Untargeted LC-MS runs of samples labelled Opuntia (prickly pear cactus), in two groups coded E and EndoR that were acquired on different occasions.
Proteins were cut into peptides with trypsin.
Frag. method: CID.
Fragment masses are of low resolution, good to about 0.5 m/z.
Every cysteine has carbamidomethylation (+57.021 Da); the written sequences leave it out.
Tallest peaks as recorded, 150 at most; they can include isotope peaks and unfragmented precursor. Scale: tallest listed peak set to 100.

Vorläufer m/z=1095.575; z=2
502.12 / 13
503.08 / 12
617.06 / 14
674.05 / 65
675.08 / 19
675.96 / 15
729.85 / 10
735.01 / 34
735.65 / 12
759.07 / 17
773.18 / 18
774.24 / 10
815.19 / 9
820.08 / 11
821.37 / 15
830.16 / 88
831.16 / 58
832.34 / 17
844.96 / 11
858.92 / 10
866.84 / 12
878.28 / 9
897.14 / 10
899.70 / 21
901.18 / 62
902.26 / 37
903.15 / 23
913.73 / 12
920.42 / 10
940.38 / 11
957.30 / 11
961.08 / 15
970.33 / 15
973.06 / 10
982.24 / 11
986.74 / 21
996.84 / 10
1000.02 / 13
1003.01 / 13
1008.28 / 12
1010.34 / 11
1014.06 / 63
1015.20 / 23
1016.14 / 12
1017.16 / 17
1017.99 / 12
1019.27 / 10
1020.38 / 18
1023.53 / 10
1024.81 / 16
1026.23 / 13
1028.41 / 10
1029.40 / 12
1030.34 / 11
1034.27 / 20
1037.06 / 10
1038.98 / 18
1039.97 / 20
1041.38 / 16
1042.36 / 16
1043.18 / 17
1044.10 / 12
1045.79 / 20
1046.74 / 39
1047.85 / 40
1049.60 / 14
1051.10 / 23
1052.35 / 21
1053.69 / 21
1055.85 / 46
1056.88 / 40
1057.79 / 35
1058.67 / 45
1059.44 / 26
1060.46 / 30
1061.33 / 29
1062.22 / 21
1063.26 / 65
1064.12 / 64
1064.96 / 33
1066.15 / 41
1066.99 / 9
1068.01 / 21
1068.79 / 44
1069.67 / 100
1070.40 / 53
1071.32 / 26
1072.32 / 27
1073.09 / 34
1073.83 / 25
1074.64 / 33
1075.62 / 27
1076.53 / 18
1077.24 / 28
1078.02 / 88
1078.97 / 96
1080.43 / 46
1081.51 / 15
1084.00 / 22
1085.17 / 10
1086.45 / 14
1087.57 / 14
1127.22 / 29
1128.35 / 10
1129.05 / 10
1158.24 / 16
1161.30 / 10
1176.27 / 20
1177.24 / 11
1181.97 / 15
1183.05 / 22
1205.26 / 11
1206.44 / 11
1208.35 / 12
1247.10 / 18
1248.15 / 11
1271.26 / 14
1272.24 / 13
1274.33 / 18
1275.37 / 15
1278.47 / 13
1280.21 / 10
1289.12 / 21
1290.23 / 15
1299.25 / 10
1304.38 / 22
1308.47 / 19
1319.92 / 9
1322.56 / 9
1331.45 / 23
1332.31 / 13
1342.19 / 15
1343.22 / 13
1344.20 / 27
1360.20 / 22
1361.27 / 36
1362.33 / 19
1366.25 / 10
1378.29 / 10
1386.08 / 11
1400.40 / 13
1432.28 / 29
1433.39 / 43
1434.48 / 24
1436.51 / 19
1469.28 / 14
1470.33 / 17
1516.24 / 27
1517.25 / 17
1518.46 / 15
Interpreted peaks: 502.12 y4, 617.06 y5, 674.05 y6, 773.18 y7, 830.16 y8, 901.18 y9, 1331.45 y13, 1063.26 b10, 1176.27 b11, 1086.45 precursor-H2O 2+, 675.08 y6 iso1, 774.24 y7 iso1, 831.16 y8 iso1, 902.26 y9 iso1, 1177.24 b11 iso1, 1332.31 y13 iso1
ID: IADEDTITGFLLAGVGDVDIR (prob. 0.90)
Modified residues: none
Formula: C96H156N24O34
Theoretical neutral mass: 2189.1216 Da
Matched intensity: 16%
Bonds covered: 9 of 20
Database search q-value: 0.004
Termini: one end was not made by the enzyme